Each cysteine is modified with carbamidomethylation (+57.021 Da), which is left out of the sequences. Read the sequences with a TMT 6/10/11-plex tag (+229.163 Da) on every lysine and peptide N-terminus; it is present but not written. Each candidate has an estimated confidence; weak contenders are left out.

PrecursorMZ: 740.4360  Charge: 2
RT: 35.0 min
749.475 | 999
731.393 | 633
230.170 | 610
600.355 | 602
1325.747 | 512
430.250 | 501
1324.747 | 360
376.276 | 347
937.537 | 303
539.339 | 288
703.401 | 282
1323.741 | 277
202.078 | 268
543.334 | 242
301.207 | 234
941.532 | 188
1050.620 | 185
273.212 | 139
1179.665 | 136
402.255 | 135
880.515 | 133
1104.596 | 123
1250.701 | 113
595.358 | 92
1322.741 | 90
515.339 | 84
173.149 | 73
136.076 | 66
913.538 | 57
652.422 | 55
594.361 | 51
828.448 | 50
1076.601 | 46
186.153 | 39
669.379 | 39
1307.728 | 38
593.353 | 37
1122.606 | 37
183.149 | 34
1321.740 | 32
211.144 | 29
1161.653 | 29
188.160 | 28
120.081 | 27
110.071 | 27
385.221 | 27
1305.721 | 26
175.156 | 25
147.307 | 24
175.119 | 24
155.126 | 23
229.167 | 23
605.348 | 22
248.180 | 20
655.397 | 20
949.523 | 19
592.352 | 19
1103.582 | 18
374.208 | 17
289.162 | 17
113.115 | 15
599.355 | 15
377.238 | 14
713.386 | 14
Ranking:
1. AELGMPLYK [secure, 99%]
Calculated monoisotopic mass: 1478.8573 Da
Precursor mass error: +0.1 ppm
Bonds covered: 8 of 8
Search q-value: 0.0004
Source protein: Enolase (eno, A0AAD0YXQ1)
Peptide ends: one end was not made by the enzyme
Residues the ladder does not order: none
Fragment assignments: 376.28 = y1; 539.34 = y2; 652.42 = y3; 749.48 = y4; 880.52 = y5; 937.54 = y6; 1050.62 = y7; 1179.67 = y8; 301.21 = b1; 430.25 = b2; 543.33 = b3; 600.36 = b4; 731.39 = b5; 828.45 = b6; 941.53 = b7; 1104.60 = b8; 1161.65 = y8-18; 713.39 = b5-18; 273.21 = a1; 402.26 = a2; 515.34 = a3; 703.40 = a5; 913.54 = a7; 1076.60 = a8; 183.15 = internal PL-28; 211.14 = internal PL; 374.21 = internal PLY; 136.08 = immonium Y; 230.17 = intact tag

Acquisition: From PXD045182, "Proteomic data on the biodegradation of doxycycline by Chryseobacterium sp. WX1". Sample: Chryseobacterium sp. P567. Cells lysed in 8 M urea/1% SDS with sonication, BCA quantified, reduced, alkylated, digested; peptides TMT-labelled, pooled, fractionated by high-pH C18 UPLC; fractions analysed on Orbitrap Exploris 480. Cleaved with trypsin. Instrument used: Orbitrap Exploris 480. Fragmentation used: HCD.